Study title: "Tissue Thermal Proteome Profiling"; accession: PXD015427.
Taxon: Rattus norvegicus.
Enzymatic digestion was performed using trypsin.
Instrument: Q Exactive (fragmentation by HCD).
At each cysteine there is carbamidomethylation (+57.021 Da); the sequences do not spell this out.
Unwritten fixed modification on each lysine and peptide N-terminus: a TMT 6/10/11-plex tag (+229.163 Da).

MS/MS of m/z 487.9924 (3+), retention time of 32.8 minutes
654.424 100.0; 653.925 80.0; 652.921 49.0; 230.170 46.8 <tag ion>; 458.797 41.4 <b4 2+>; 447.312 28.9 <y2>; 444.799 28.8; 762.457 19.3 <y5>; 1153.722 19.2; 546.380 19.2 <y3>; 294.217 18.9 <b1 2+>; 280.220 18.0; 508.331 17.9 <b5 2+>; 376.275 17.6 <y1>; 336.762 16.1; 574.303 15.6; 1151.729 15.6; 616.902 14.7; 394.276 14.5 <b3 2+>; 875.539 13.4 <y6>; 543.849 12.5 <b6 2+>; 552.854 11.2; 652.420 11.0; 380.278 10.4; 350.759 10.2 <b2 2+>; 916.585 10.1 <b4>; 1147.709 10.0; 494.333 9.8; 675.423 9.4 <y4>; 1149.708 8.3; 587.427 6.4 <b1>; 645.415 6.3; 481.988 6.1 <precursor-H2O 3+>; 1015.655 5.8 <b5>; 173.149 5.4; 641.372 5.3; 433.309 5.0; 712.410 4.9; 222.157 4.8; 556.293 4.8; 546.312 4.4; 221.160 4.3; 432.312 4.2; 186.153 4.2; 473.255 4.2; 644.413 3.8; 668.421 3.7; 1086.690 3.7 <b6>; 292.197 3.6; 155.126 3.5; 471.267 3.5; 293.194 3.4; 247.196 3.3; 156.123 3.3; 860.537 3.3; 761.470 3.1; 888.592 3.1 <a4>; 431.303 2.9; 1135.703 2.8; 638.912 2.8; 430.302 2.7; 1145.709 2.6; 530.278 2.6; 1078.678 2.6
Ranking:
#1 KLSEVAK (0.99)
Chemical formula: C58[13C]12H123N12[15N]3O17 | Calculated monoisotopic mass: 1460.9535 Da | Precursor error: +1.3 ppm | Explained intensity: 37% | Bonds covered: 6 of 6 | Order not shown by the fragments: none